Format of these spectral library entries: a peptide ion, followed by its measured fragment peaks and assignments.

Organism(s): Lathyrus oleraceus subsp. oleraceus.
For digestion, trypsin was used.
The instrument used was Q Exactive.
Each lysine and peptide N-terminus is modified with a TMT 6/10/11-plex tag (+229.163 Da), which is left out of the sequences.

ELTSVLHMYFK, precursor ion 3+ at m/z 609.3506
1) 110.072 = 100 imm(H)
2) 120.081 = 17 imm(F)
3) 136.076 = 14 imm(Y)
4) 138.066 = 2
5) 159.092 = 2
6) 159.816 = 2
7) 166.061 = 2
8) 173.149 = 5
9) 174.055 = 2
10) 175.119 = 4
11) 186.153 = 6
12) 187.297 = 3
13) 188.160 = 3
14) 193.109 = 7
15) 197.766 = 3
16) 203.711 = 3
17) 207.467 = 2
18) 230.170 = 54 cleaved tag
19) 233.164 = 2
20) 248.181 = 11
21) 250.689 = 3
22) 251.151 = 3 internal LH
23) 251.925 = 3
24) 253.244 = 92
25) 253.730 = 2
26) 255.249 = 78
27) 257.256 = 48
28) 259.263 = 42
29) 268.960 = 3
30) 269.107 = 5 internal HM
31) 269.645 = 3
32) 273.213 = 4
33) 286.757 = 3
34) 315.177 = 3
35) 317.201 = 3
36) 331.216 = 4 a1
37) 359.213 = 11 b1
38) 376.276 = 46 y1
39) 414.159 = 8
40) 441.888 = 3
41) 444.300 = 5 a2
42) 444.779 = 4
43) 472.298 = 14 b2
44) 483.304 = 4
45) 505.799 = 5
46) 523.345 = 34 y2
47) 572.340 = 5
48) 573.346 = 20 b3
49) 596.867 = 4
50) 632.384 = 5 a4
51) 642.367 = 33 b4-H2O
52) 660.376 = 84 b4
53) 673.643 = 4
54) 686.408 = 45 y3
55) 731.450 = 25 a5
56) 741.433 = 24 b5-H2O
57) 759.446 = 49 b5
58) 817.448 = 29 y4
59) 846.071 = 5
60) 867.370 = 5
61) 872.526 = 45 b6
62) 932.578 = 7
63) 954.514 = 7 y5
64) 1041.913 = 6
Estimated probability: 99%

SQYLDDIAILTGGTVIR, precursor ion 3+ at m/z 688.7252
1) 110.071 = 2
2) 120.081 = 3
3) 136.075 = 8 imm(Y)
4) 157.133 = 3 internal IA-CO
5) 158.092 = 3 y1-NH3
6) 175.119 = 13 y1
7) 183.113 = 1 internal TV-H2O
8) 185.128 = 2 internal IA
9) 185.165 = 2
10) 187.144 = 2 internal LT-CO
11) 198.087 = 2 internal TGG-H2O
12) 199.180 = 3
13) 201.123 = 4 internal TV
14) 215.139 = 2 internal LT
15) 216.098 = 3 internal TGG
16) 229.118 = 3 internal LD
17) 230.170 = 10 cleaved tag
18) 231.061 = 1 internal DD
19) 240.134 = 1
20) 253.247 = 12
21) 255.255 = 11
22) 257.261 = 7
23) 259.268 = 7
24) 269.161 = 2
25) 271.176 = 6 y2-NH3
26) 288.203 = 3 y2
27) 297.155 = 2
28) 299.135 = 4
29) 311.218 = 2
30) 315.166 = 2 internal GGTV
31) 317.145 = 3 internal TGGT
32) 317.202 = 5 b1
33) 344.145 = 4 internal LDD
34) 376.275 = 4
35) 398.203 = 4
36) 412.219 = 2
37) 416.214 = 2
38) 417.265 = 2 a2
39) 445.260 = 23 b2
40) 489.360 = 2
41) 511.287 = 1
42) 545.340 = 6 y5
43) 580.329 = 6 a3
44) 591.298 = 2 b3-NH3
45) 602.362 = 26 y6
46) 608.324 = 38 b3
47) 659.384 = 4
48) 693.412 = 2 a4
49) 703.409 = 31 y7
50) 721.409 = 18 b4
51) 773.530 = 2
52) 798.481 = 4 y8-H2O
53) 816.493 = 20 y8
54) 836.435 = 14 b5
55) 879.477 = 3
56) 929.577 = 10 y9
57) 933.455 = 2 b6-H2O
58) 950.465 = 1
59) 951.462 = 100 b6
60) 1000.614 = 7 y10
61) 1064.547 = 14 b7
62) 1107.588 = 1 a8
63) 1135.585 = 16 b8
64) 1219.583 = 1
Estimated probability: 99%

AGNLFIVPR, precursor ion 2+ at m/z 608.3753
1) 110.072 = 8
2) 112.087 = 4 imm(R-NH3)
3) 115.087 = 5
4) 116.071 = 3
5) 120.081 = 25 imm(F)
6) 136.076 = 3
7) 140.082 = 6
8) 158.092 = 5 y1-NH3
9) 172.072 = 2
10) 173.150 = 5
11) 175.119 = 19 y1
12) 186.153 = 6
13) 188.160 = 4
14) 212.140 = 3
15) 230.151 = 2
16) 230.170 = 50 cleaved tag
17) 233.165 = 2
18) 243.109 = 2
19) 247.197 = 2
20) 248.181 = 3
21) 253.253 = 100
22) 255.145 = 23 y2-NH3
23) 255.249 = 71
24) 257.257 = 47
25) 259.264 = 36
26) 261.159 = 3
27) 272.172 = 22 y2
28) 273.212 = 9 a1
29) 285.156 = 4 internal GNL
30) 301.207 = 7 b1
31) 315.260 = 5
32) 343.254 = 4
33) 354.213 = 3 y3-NH3
34) 358.228 = 5 b2
35) 371.240 = 6 y3
36) 375.203 = 3 internal NLF
37) 376.275 = 4
38) 413.215 = 3
39) 415.198 = 2
40) 432.225 = 3 internal GNLF
41) 444.276 = 4 a3
42) 458.240 = 4
43) 472.272 = 34 b3
44) 484.323 = 4 y4
45) 557.361 = 17 a4
46) 560.280 = 3
47) 584.353 = 2
48) 585.356 = 56 b4
49) 631.392 = 7 y5
50) 704.429 = 20 a5
51) 715.398 = 2 b5-NH3
52) 732.424 = 78 b5
53) 744.480 = 2 y6
54) 817.513 = 7 a6
55) 845.507 = 23 b6
56) 915.539 = 8 y8
57) 944.575 = 5 b7
58) 986.583 = 7
59) 1042.596 = 2
60) 1043.606 = 5
61) 1057.616 = 6
62) 1058.617 = 21
63) 1060.623 = 46
64) 1215.739 = 48 parent
Estimated probability: 99%

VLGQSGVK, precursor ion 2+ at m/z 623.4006
1) 110.071 = 4
2) 156.123 = 2
3) 173.150 = 4
4) 175.119 = 5
5) 175.157 = 2
6) 186.153 = 4
7) 188.160 = 3
8) 210.355 = 1
9) 217.405 = 1
10) 217.789 = 1
11) 221.159 = 1
12) 229.167 = 2
13) 230.170 = 71 cleaved tag
14) 231.853 = 1
15) 247.197 = 3
16) 248.180 = 7
17) 253.245 = 100
18) 255.251 = 88
19) 257.258 = 65
20) 259.266 = 47
21) 273.214 = 2
22) 293.432 = 1
23) 294.207 = 2
24) 301.244 = 22 a1
25) 313.243 = 1
26) 313.519 = 1
27) 318.746 = 1
28) 328.235 = 2
29) 328.254 = 2
30) 329.239 = 30 b1
31) 351.311 = 3
32) 353.380 = 1
33) 358.230 = 2
34) 376.275 = 22 y1
35) 383.749 = 2
36) 391.958 = 2
37) 414.328 = 3 a2
38) 423.658 = 2
39) 442.322 = 9 b2
40) 446.037 = 2
41) 499.345 = 6 b3
42) 516.371 = 4
43) 532.366 = 8 y3
44) 599.406 = 2 a4
45) 619.398 = 12 y4
46) 627.404 = 11 b4
47) 686.444 = 3 a5
48) 714.435 = 5 b5
49) 771.394 = 2
50) 771.454 = 10 b6
51) 776.889 = 2
52) 804.477 = 15 y6
53) 864.576 = 3
54) 864.653 = 3
55) 870.525 = 4 b7
56) 888.540 = 3
57) 917.565 = 14 y7
58) 1016.630 = 5
59) 1087.667 = 8
60) 1089.663 = 8
61) 1090.680 = 12
62) 1091.673 = 17
63) 1245.793 = 51 parent
64) 1258.515 = 3
Estimated probability: 99%